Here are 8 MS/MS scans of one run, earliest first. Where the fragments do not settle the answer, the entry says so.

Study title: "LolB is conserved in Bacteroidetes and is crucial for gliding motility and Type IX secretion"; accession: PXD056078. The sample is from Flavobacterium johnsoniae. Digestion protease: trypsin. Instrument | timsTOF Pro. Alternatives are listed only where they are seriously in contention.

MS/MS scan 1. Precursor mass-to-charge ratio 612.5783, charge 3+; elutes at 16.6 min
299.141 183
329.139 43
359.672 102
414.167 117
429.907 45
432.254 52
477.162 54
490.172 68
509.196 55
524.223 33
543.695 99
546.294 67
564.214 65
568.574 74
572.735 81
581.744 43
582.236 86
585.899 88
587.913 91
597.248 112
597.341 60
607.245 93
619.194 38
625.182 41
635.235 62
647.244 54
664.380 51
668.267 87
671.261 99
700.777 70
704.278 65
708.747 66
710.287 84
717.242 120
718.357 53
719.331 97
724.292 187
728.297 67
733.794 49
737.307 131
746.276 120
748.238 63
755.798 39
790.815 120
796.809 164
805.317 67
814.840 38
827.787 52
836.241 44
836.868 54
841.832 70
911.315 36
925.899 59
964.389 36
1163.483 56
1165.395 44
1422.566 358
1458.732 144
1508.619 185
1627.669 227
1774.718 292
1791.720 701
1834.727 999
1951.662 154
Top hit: unidentified

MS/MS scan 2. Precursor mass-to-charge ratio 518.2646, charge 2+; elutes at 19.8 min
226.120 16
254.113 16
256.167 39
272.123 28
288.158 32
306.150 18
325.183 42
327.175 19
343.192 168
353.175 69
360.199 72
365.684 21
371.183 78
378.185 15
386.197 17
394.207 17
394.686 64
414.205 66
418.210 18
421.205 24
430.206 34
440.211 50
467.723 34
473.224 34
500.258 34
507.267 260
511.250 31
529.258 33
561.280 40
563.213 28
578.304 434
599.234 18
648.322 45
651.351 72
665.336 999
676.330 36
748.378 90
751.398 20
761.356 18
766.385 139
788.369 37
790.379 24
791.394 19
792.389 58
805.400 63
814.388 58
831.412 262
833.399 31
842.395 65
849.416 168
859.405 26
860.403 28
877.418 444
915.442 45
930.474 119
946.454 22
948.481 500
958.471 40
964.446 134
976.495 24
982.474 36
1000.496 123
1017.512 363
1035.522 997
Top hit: SVT[Dehydrated]TSAFNAR
Estimated probability: 0.85
Close rivals: SVTT[Dehydrated]SAFNAR (confidence 0.05)
PTMs: dehydration on T3
Error: +0.1 ppm
Assignments for the first candidate: int T[Dehydrated]TS-H2O at 254.113; int T[Dehydrated]TS at 272.123; y3 at 360.199; b5-H2O at 440.211; y4 at 507.267; b6-H2O at 511.250; b6 at 529.258; y5-NH3 at 561.280; y5 at 578.304; y6 at 665.336; b7 at 676.330; y7-H2O at 748.378; y7 at 766.385; b8 at 790.379; y8-H2O at 831.412; y8 at 849.416; y9-H2O at 930.474; y9 at 948.481; prec at 1035.522

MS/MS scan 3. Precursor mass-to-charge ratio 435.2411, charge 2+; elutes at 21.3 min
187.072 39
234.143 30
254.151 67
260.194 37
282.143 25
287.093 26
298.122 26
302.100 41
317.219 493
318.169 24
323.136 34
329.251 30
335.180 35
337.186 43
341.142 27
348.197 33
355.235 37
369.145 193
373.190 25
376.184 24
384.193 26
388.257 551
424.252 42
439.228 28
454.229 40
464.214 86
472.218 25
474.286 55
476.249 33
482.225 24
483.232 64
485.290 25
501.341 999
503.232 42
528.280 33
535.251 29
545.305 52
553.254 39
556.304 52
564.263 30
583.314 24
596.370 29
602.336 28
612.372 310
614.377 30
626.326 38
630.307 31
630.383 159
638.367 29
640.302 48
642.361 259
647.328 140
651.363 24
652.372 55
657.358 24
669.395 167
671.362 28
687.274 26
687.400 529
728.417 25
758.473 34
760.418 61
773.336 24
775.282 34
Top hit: no reliable match

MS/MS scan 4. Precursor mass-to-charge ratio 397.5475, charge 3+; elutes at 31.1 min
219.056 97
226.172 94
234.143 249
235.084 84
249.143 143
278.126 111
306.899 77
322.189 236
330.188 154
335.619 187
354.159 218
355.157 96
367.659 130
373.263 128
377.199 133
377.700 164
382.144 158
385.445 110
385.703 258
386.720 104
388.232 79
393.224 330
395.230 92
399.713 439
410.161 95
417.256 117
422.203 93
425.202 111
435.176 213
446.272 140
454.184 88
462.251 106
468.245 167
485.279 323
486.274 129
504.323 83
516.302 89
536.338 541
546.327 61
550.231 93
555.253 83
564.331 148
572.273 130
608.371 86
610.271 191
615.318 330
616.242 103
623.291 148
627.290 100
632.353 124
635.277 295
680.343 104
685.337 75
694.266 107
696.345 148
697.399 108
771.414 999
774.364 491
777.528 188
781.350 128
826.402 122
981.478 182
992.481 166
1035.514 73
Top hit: RLFFD[Dehydrated]HAFR
Estimated probability: 0.85
Close rivals: other (confidence 0.15)
PTMs: dehydration on D5
Error: +5.2 ppm
Assignments: y2 at 322.189; y3 at 393.224; b6++ at 399.713; b3 at 417.256; b4-H2O at 546.327; b4 at 564.331; y5-NH3 at 610.271; y5 at 627.290; y6 at 774.364

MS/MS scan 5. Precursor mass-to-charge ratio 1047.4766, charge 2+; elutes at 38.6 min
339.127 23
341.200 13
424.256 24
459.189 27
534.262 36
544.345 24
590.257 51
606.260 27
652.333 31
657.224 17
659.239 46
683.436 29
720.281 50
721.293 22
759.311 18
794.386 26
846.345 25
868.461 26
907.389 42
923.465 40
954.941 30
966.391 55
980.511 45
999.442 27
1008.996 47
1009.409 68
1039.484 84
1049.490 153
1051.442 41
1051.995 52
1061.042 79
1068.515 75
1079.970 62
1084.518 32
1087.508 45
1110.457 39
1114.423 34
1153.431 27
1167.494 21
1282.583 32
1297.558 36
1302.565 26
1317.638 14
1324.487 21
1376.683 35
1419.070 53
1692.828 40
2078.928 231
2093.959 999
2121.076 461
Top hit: NAN[Deamidated]TGFNGSYSGGITFGETAK
Estimated probability: 0.75
Close rivals: N[Deamidated]ANTGFNGSYSGGITFGETAK (confidence 0.05); other (confidence 0.20)
Assignments for the first candidate: b5 at 459.189; y11++ at 534.262; b6 at 606.260; y6 at 652.333; b7 at 720.281; b8-H2O at 759.311; b9-H2O at 846.345; y9 at 923.465; y19++ at 954.941; y10 at 980.511; b10-H2O at 1009.409; b11 at 1114.423; y13 at 1317.638; prec at 2093.959

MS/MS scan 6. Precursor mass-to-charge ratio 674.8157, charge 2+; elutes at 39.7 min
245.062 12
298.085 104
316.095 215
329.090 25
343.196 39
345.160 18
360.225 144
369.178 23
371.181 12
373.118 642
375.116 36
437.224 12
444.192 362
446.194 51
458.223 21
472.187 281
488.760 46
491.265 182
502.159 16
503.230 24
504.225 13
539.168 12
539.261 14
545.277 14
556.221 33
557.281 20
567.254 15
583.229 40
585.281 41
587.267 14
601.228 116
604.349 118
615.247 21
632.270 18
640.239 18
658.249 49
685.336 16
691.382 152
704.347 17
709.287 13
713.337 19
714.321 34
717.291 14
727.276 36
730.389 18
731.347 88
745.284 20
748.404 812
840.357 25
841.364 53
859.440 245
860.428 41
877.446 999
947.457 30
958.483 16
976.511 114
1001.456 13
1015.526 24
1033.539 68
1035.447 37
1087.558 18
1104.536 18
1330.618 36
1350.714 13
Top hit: C[Pyro-carbamidomethyl]TAGVEGSIMNVK
Estimated probability: 0.75
Close rivals: other (confidence 0.25)
Assignments: b2 at 245.062; b3-H2O at 298.085; b3 at 316.095; y3-NH3 at 343.196; int MNV at 345.160; y3 at 360.225; b4 at 373.118; a5 at 444.192; b5 at 472.187; y9++ at 488.760; y4 at 491.265; b6 at 601.228; y5 at 604.349; b7-H2O at 640.239; b7 at 658.249; y6 at 691.382; a8 at 717.291; b8-H2O at 727.276; y7-H2O at 730.389; b8 at 745.284; y7 at 748.404; b9-H2O at 840.357; y8-H2O at 859.440; y8 at 877.446; y9 at 976.511; y10-H2O at 1015.526; y10 at 1033.539

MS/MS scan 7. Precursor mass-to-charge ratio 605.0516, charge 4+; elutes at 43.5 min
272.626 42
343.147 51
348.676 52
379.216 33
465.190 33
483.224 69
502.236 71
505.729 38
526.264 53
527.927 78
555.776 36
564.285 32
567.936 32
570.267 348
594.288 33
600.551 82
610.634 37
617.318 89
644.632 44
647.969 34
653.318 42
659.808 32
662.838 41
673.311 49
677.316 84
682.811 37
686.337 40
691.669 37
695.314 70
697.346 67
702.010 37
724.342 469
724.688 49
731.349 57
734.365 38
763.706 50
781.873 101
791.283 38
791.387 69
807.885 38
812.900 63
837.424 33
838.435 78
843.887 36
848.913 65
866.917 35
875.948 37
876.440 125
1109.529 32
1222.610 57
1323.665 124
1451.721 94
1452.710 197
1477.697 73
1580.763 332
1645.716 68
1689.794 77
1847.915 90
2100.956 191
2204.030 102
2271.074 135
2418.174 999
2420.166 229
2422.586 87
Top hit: RYSYPGIEQTLNAANLEAAVAK with a calcium ion in place of two protons (+37.947 Da) (unlocalised)
Estimated probability: 0.40
Close rivals: other (confidence 0.60)
Assignments: b4 at 570.267; prec-H2O++++ at 600.551; b6 at 724.342; y15-H2O++ at 781.873; b7 at 837.424; y11 at 1109.529; y12 at 1222.610; y13 at 1323.665; y14 at 1451.721; y15 at 1580.763; y18 at 1847.915; b19 at 2100.956; b21 at 2271.074

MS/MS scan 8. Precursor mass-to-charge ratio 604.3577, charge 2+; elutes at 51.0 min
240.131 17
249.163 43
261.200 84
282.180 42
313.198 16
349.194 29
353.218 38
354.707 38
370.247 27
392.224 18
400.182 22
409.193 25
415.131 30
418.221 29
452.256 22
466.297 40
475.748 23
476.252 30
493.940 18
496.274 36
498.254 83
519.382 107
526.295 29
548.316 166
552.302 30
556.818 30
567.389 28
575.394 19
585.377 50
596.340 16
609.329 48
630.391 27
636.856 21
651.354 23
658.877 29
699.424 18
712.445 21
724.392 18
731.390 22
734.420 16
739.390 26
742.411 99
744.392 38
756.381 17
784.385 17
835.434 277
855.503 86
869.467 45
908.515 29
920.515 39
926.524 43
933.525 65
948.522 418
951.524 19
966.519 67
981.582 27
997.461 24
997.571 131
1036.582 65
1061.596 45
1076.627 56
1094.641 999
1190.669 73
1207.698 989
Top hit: LPAALFVVDIK and a sodium ion in place of a proton (+21.982 Da), position not fixed by the fragments
Estimated probability: 0.90
Assignments: b3 at 282.180; b4 at 353.218; b5 at 466.297; y4 at 496.274; b7 at 712.445; y6-H2O at 724.392; y6 at 742.411; y7 at 855.503; y8-H2O at 908.515; a9 at 920.515; y8 at 926.524; b9 at 948.522; y9 at 997.571; b10 at 1061.596; y10-H2O at 1076.627; y10 at 1094.641; prec at 1207.698